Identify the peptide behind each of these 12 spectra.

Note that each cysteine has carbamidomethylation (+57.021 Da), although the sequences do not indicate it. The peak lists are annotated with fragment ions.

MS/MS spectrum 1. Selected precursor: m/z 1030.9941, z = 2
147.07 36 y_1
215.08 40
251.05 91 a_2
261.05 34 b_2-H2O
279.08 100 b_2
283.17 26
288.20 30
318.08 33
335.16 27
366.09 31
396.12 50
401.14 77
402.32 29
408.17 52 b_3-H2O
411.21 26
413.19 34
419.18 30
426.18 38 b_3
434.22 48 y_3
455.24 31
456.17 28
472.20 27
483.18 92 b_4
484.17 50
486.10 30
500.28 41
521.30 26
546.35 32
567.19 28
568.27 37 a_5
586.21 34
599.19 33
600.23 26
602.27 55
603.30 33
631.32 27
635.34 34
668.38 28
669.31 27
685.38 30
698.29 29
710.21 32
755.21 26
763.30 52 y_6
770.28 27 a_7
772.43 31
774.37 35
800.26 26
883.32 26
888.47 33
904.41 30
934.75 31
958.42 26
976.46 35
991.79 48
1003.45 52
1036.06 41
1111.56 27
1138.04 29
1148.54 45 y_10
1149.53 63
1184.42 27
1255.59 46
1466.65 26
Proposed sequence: DYFGITTDNATVESITWK
Assignment confidence: probable
Other possibilities: n/a
Modifications: none
Formula: C93H137N21O32
Protein match: Lysozyme (Tery_4180, Q10X39)
Taxon: Trichodesmium erythraeum
Residues whose order the peaks leave open: D1-Y2, I5-D8, N9-V12, E13-I15, T16-W17

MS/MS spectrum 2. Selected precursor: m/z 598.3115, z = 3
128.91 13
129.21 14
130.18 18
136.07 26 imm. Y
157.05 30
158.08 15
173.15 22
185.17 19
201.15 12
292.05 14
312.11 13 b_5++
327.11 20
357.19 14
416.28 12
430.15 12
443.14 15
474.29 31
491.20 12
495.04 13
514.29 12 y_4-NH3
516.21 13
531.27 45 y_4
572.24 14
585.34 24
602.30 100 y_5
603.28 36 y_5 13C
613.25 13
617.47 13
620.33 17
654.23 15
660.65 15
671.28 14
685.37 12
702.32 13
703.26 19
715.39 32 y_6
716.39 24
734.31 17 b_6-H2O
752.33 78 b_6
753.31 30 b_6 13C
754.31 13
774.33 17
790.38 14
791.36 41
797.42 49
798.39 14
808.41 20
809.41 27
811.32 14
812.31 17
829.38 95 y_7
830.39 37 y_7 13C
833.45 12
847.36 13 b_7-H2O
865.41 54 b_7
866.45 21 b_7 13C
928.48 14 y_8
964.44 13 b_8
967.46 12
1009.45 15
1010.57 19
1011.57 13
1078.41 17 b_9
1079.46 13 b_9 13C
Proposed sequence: KDEYSELVNIANNRK
Assignment confidence: confident
Other possibilities: n/a
Modifications: none
Formula: C76H125N23O27
Protein match: Oxidoreductase-like (Tery_4981, Q10V29)
Taxon: Trichodesmium erythraeum
Residues whose order the peaks leave open: K1-S5, N12-K15

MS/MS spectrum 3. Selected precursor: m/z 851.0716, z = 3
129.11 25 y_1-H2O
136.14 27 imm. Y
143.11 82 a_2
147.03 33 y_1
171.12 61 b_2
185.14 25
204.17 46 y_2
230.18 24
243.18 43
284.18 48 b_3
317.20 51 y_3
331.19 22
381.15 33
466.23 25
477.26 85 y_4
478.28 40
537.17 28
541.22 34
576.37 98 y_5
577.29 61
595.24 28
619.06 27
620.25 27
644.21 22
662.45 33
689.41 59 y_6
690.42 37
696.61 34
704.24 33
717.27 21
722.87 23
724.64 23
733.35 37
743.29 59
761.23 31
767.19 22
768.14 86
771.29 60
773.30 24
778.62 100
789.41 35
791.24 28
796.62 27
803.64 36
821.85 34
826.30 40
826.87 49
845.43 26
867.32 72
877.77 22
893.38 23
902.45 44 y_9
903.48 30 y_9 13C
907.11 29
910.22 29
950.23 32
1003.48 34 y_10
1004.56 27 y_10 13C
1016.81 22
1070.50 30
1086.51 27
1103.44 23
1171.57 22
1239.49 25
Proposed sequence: AVIEGVGDHACEYM[+15.9949]TGGVIVCLGK
Assignment confidence: confident
Other possibilities: n/a
Modifications: oxidation on M14
Formula: C108H175N29O36S3
Protein match: glutamate synthase (ferredoxin) (Tery_0466, Q119A1)
Taxon: Trichodesmium erythraeum
Residues whose order the peaks leave open: A1-V2, E4-M14, G16-V18

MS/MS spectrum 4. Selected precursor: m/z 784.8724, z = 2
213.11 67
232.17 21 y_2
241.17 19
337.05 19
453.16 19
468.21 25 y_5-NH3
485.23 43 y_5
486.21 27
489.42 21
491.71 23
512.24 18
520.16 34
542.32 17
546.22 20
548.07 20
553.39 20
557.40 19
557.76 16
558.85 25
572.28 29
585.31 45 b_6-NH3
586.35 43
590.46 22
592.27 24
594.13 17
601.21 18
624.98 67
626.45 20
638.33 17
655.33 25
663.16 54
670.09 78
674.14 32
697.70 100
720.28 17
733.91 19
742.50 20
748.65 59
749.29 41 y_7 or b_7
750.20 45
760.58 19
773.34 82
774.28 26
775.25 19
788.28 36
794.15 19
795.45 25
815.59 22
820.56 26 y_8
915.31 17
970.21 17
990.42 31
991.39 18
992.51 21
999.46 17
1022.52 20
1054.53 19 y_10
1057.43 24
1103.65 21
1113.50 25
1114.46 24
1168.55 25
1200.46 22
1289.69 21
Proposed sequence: SQADLSM[+15.9949]AYTPGVGR
Assignment confidence: probable
Other possibilities: n/a
Modifications: oxidation on M7
Formula: C65H105N19O24S
Protein match: Malate dehydrogenase (Oxaloacetate decarboxylating) (Tery_3983, Q10XL6)
Taxon: Trichodesmium erythraeum
Residues whose order the peaks leave open: S1-L5, S6-M7, A8-T10, P11-V13, G14-R15

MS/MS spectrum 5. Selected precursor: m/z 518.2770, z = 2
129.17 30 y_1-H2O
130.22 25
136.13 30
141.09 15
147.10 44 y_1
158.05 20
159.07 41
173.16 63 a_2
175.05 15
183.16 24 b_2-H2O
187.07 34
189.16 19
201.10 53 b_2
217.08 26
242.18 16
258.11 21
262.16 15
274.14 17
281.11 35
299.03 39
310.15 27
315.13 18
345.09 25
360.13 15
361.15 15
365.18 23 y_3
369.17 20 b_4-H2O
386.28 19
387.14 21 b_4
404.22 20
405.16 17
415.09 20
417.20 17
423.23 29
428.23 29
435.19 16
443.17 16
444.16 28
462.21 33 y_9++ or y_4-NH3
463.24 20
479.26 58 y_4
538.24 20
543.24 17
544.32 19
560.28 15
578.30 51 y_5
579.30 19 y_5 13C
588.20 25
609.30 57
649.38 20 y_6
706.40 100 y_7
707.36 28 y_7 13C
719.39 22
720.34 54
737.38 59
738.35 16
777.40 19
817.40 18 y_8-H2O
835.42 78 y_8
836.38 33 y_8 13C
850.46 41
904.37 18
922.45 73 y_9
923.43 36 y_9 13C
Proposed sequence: LSEGAVNFAK
Assignment confidence: confident
Other possibilities: n/a
Modifications: none
Formula: C46H74N12O15
Protein match: Glycosyltransferase-like (Tery_0631, Q118K1)
Taxon: Trichodesmium erythraeum
Residues whose order the peaks leave open: F8-A9

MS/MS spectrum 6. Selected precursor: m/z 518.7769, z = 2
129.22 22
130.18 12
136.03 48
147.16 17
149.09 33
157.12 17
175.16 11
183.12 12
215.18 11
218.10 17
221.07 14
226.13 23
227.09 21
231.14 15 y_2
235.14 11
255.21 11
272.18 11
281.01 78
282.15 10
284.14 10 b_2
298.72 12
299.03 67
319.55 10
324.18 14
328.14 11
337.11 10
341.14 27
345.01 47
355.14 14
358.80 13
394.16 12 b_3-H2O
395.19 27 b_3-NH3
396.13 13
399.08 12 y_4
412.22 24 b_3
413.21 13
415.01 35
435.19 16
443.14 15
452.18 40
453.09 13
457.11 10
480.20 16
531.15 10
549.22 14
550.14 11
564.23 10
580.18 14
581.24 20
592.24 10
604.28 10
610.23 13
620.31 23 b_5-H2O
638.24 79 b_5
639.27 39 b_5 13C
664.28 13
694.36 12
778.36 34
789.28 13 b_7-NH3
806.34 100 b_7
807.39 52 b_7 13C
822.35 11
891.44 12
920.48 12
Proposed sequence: WPQPEPAIV
Assignment confidence: probable
Other possibilities: n/a
Modifications: none
Formula: C50H73N11O13
Protein match: 3-deoxy-D-arabinoheptulosonate-7-phosphate synthase (Tery_0171, Q11A11)
Taxon: Trichodesmium erythraeum
Residues whose order the peaks leave open: W1-P2, P4-E5, P6-A7, I8-V9

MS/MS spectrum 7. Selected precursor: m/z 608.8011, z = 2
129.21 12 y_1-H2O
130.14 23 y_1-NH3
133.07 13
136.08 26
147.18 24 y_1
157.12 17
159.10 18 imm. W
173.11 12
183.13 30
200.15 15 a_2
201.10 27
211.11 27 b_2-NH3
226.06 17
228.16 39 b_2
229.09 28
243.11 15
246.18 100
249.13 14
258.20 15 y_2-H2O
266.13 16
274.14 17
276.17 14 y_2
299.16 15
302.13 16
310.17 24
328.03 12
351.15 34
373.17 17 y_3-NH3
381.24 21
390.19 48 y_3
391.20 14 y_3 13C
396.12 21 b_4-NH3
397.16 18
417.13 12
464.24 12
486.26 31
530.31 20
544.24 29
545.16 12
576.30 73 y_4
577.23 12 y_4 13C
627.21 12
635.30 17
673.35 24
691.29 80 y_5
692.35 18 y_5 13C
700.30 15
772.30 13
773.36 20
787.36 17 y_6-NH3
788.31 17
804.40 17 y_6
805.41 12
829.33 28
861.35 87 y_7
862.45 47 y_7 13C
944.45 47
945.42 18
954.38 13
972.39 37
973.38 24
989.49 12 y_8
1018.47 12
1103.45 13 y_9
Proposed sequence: LNQGIDWNEK
Assignment confidence: confident
Other possibilities: n/a
Modifications: none
Formula: C53H81N15O18
Protein match: Methylenetetrahydrofolate reductase (Tery_4692, Q10VR8)
Taxon: Trichodesmium erythraeum
Residues whose order the peaks leave open: none

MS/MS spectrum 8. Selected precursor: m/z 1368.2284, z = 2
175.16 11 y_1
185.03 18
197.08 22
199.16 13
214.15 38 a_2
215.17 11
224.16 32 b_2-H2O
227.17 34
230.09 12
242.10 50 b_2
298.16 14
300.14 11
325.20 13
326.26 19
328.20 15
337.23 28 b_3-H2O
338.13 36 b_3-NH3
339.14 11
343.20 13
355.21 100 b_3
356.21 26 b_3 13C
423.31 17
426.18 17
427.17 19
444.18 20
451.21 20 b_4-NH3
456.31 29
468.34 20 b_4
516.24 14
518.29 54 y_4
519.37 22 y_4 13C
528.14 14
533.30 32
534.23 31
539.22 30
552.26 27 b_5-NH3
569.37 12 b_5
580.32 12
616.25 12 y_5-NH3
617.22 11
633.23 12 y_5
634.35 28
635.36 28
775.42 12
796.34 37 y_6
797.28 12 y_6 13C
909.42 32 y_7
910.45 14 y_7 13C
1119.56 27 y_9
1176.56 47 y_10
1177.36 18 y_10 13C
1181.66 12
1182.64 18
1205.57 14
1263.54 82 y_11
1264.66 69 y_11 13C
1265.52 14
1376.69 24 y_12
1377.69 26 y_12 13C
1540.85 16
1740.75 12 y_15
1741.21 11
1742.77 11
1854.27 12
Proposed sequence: QLILTTPDLSNYISGPILYDETIR
Assignment confidence: confident
Other possibilities: n/a
Modifications: none
Formula: C124H199N29O40
Protein match: Probable fructose-bisphosphate aldolase class 1 (Tery_1687, Q114W6)
Taxon: Trichodesmium erythraeum
Residues whose order the peaks leave open: Q1-L2, T6-L9, S10-Y12, P16-I17, E21-I23

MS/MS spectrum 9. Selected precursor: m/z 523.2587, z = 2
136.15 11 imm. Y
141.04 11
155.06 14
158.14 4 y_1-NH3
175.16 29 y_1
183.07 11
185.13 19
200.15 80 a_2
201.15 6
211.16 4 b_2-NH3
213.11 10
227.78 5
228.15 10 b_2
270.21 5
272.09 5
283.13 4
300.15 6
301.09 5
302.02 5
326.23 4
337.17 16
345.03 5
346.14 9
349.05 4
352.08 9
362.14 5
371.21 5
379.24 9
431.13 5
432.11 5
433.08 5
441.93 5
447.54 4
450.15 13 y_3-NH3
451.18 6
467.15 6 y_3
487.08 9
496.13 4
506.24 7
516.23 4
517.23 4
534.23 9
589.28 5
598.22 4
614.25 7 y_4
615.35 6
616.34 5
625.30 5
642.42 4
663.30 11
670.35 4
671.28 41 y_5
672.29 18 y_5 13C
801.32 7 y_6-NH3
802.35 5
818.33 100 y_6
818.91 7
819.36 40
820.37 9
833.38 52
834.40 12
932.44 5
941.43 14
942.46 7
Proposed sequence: NIFGFYER
Assignment confidence: confident
Other possibilities: n/a
Modifications: none
Formula: C50H68N12O13
Protein match: MscS Mechanosensitive ion channel (Tery_4456, Q10WD1)
Taxon: Trichodesmium erythraeum
Residues whose order the peaks leave open: N1-I2, Y6-E7

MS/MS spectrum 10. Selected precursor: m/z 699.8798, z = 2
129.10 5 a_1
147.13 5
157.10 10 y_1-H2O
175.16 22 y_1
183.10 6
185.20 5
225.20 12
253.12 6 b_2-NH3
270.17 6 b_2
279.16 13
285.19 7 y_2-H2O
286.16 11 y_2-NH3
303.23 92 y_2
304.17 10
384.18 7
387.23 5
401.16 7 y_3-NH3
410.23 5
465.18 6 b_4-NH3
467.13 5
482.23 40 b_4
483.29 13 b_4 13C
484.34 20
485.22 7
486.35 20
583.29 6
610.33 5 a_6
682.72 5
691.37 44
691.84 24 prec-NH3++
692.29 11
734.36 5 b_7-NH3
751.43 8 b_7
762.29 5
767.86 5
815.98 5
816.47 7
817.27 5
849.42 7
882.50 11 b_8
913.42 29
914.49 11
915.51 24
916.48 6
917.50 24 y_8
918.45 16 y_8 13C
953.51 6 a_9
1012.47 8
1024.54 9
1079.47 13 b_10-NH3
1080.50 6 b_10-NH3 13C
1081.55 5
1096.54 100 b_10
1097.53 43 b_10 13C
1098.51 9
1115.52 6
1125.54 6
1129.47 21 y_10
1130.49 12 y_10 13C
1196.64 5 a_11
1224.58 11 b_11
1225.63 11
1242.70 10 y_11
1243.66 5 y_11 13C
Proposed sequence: RLPDGVIMVDQR
Assignment confidence: confident
Other possibilities: n/a
Modifications: none
Formula: C59H103N19O18S
Protein match: Small ribosomal subunit protein uS2 (rpsB, Q116Q2)
Taxon: Trichodesmium erythraeum
Residues whose order the peaks leave open: P3-D4, G5-I7, V9-D10

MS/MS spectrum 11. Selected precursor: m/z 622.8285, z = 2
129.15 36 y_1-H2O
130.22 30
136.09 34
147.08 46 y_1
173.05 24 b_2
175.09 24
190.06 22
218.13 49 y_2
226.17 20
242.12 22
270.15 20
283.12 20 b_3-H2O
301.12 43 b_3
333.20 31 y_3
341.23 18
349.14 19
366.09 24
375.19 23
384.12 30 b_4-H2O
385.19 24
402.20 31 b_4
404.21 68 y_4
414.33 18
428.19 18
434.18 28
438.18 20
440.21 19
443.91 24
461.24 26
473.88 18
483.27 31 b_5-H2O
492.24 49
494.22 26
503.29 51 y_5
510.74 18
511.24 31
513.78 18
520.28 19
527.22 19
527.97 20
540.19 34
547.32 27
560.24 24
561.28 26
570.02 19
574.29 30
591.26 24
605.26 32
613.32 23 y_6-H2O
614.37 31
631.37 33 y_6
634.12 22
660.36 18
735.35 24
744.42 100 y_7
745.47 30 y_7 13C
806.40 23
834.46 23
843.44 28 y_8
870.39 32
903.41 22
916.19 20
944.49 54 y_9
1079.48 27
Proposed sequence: DGQTVIQVADAK
Assignment confidence: confident
Other possibilities: n/a
Modifications: none
Formula: C52H89N15O20
Protein match: Beta-lactamase (Tery_0582, Q118P7)
Taxon: Trichodesmium erythraeum
Residues whose order the peaks leave open: D1-G2

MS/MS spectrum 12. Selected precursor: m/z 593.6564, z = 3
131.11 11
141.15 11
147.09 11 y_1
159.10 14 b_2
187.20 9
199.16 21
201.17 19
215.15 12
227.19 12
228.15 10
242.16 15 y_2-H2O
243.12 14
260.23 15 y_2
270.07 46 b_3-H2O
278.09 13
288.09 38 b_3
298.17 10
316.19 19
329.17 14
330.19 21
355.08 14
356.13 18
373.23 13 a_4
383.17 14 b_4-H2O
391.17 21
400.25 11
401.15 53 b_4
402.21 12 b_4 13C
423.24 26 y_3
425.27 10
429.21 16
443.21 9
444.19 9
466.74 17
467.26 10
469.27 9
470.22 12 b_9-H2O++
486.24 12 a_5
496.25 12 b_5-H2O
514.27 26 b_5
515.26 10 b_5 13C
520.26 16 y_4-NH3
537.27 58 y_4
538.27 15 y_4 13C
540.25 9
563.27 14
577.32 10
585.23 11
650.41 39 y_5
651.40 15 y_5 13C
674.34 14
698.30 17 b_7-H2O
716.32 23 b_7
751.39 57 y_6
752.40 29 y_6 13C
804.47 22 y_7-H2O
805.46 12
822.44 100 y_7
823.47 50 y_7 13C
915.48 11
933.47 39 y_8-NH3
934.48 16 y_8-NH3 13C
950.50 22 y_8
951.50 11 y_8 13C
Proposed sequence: ASELLSDIQATINYLK
Assignment confidence: confident
Other possibilities: n/a
Modifications: none
Formula: C79H131N19O27
Protein match: Carboxymethylenebutenolidase (Tery_2503, Q111W4)
Taxon: Trichodesmium erythraeum
Residues whose order the peaks leave open: A1-S2, S6-D7

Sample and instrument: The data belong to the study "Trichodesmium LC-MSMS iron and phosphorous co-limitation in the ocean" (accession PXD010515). Sample species: Trichodesmium erythraeum IMS101. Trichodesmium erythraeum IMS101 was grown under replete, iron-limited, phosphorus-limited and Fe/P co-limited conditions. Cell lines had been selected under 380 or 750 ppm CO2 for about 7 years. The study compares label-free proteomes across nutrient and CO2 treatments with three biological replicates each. Conditions of this sample: strain: IMS101. Proteins were proteolysed with trypsin. Instrument: Orbitrap Fusion. MS2 resolution: low (0.5 m/z tolerance).